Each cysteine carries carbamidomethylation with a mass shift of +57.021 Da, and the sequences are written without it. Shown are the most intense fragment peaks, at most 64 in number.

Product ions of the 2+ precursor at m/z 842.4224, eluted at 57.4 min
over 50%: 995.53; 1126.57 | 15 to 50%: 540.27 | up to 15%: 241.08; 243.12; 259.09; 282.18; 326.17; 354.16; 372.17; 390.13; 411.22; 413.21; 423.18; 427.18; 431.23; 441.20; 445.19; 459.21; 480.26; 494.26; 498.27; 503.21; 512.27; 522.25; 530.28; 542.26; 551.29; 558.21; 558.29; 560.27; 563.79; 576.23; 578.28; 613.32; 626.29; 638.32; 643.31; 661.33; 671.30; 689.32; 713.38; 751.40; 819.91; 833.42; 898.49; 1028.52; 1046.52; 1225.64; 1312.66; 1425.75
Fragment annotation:
995.53 → y9
1126.57 → y10
540.27 → b5-H2O
689.32 → b6
1312.66 → y12
638.32 → y6
671.30 → b6-H2O
259.09 → b2
1225.64 → y11
441.20 → b4-H2O
372.17 → b3
713.38 → y13++
563.79 → y10++
354.16 → b3-H2O
459.21 → b4
498.27 → y9++
833.42 → precursor-H2O++
751.40 → y7
551.29 → y5
1425.75 → y13
480.26 → y4
613.32 → y11++
1028.52 → b9-H2O
431.23 → internal LSVM
241.08 → b2-H2O
1046.52 → b9
Plausible peptides:
1) EELSVMPFISAGFTR (prob. 0.99)
Calculated mass: 1682.8338 Da
Backbone bonds with an ion: 9 of 14
Precursor neutral mass: 1682.830 Da
Stretches of unproven order: P7-F8, G12-R15

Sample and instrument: The sample: run type: standard. Fragmentation was carried out by HCD. Source: synthetic peptides.